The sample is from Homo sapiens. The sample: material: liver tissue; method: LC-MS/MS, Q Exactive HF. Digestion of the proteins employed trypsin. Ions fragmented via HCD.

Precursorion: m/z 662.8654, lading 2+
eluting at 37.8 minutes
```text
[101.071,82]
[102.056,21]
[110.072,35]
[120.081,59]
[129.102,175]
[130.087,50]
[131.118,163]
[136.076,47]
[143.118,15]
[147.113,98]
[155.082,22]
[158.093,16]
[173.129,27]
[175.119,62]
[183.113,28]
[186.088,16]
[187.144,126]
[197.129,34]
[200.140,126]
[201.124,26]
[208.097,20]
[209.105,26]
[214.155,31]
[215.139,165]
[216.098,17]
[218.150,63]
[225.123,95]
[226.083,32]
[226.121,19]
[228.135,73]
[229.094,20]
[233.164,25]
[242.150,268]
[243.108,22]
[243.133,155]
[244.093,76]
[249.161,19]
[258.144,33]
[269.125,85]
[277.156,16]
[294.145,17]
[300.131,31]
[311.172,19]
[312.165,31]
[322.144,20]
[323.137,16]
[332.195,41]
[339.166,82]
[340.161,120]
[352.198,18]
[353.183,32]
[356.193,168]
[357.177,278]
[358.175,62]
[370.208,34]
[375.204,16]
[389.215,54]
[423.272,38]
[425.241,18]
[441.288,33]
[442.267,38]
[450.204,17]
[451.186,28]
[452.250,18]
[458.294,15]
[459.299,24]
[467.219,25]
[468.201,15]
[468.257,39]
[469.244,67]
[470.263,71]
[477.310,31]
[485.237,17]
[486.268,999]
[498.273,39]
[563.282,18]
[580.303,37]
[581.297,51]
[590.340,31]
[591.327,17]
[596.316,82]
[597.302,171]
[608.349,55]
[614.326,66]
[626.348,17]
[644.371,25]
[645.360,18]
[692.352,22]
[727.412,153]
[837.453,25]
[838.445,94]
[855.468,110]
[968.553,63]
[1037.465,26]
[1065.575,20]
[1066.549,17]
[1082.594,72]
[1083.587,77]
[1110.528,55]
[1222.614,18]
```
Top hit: LQN[+0.9840]LQLQPGNAK
Conf.: good
Close rivals: LQ[+0.9840]NLQLQPGNAK [speculative]
PTMs: deamidation on N3; Elemental formula: C57H97N17O19; Error: +1.2 ppm; Matched intensity: 61%; Protein's organism: Homo sapiens; Neutral mass: 1323.716 Da
Fragment annotation (first sequence):
- 486.268: y5+
- 357.177: b3+
- 242.150: b2+
- 129.102: y1-H2O+
- 597.302: y6-NH3+
- 727.412: y7+
- 200.140: y2-H2O+
- 340.161: PGNA internal
- 855.468: y8+
- 147.113: y1+
- 225.123: b2-NH3+
- 838.445: y8-NH3+
- 269.125: PGN internal
- 101.071: imm Q
- 339.166: b3-H2O+
- 1083.587: y10+
- 244.093: QN[+0.9840] internal
- 470.263: b4+
- 469.244: y5-NH3+
- 614.326: y6+
- 968.553: y9+
- 218.150: y2+
- 389.215: y4+
- 581.297: b5-NH3+
- 130.087: y1-NH3+
- 332.195: y3+
- 442.267: a4+
- 370.208: QLQ internal
- 214.155: a2+
- 201.124: y2-NH3+
- 243.108: GNA internal
- 155.082: PG internal
- 226.121: QP internal
- 452.250: b4-H2O+
- 485.237: QN[+0.9840]LQ internal
- 216.098: QN[+0.9840]-CO internal
- 1066.549: y10-NH3+
- 186.088: NA internal
- 158.093: NA-CO internal